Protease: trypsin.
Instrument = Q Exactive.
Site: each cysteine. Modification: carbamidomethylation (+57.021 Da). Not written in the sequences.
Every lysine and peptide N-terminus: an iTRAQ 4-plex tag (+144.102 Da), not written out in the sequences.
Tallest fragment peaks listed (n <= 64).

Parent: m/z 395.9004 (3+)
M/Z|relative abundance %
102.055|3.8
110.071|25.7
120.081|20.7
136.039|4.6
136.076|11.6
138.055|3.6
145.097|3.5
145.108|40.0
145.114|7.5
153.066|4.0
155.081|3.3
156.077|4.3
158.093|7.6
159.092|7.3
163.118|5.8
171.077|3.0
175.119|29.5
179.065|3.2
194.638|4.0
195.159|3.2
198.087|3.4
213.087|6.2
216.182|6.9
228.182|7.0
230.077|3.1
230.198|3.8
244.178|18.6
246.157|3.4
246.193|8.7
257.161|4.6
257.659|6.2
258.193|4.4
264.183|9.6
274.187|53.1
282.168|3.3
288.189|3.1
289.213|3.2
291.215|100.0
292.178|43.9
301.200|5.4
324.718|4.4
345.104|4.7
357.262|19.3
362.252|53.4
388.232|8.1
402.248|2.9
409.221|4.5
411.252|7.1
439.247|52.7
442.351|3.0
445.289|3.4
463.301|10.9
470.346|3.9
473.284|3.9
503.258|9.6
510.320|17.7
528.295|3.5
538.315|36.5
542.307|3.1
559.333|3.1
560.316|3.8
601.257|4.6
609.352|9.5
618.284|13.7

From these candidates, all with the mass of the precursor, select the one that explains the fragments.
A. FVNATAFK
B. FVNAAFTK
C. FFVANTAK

The answer is FFVANTAK, option C. Matched b and y ion counts: 2 for A, 2 for B and 7 for C.

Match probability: 0.99
Annotated peaks: 291.215 is y1 | 362.252 is y2 | 274.187 is y1-NH3 | 439.247 is b2 | 292.178 is b1 | 145.108 is cleaved tag | 538.315 is b3 | 120.081 is immonium F | 510.320 is a3 | 463.301 is y3 | 264.183 is a1 | 609.352 is b4 | 411.252 is a2 | 560.316 is y4-NH3 | 445.289 is y3-H2O | 559.333 is y4-H2O